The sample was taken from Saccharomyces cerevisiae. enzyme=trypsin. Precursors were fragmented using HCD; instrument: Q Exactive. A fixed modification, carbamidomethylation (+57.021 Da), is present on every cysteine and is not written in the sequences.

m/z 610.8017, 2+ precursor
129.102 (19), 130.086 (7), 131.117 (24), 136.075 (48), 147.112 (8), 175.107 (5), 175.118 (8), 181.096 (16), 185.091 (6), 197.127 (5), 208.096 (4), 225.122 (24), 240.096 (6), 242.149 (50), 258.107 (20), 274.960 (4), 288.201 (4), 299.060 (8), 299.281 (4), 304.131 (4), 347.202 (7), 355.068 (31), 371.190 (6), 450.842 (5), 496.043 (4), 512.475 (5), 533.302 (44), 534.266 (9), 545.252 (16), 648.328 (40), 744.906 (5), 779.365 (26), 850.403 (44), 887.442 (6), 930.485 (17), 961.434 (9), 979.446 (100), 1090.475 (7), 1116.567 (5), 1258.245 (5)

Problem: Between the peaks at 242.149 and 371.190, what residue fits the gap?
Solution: The observed gap, 129.041, agrees with the residue mass of glutamate (E), 129.043.

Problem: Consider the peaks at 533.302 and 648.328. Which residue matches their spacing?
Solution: With a residue mass of 115.027, aspartate (D) matches the gap of 115.026.

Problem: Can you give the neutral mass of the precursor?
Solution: Computed: 1219.589 Da. Method: (m/z − 1.00728) × 2.

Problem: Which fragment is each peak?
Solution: 175.118 -> y1 | 225.122 -> b2-NH3 | 240.096 -> int QE-H2O | 242.149 -> b2 | 258.107 -> int QE | 347.202 -> y3 | 371.190 -> b3 | 533.302 -> y5 | 545.252 -> y10-H2O 2+ | 648.328 -> y6 | 779.365 -> y7 | 850.403 -> y8 | 961.434 -> y9-H2O | 979.446 -> y9 | 1090.475 -> y10-NH3

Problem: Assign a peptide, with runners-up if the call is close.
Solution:
- IQEAMDSVATR 99%

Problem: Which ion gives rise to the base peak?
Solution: Peak at m/z 979.446, assigned y9: the last 9 residues (EAMDSVATR), charge 1+.

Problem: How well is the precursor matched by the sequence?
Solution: The deviation from the calculated m/z of 610.8006 is +1.8 ppm.

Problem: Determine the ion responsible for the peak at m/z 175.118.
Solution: m/z 175.118 = y1; the last residue (R), charge 1+.

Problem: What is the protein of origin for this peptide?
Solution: Phosphatidylethanolamine N-methyltransferase (CHO2, P05374), residues 640 to 650.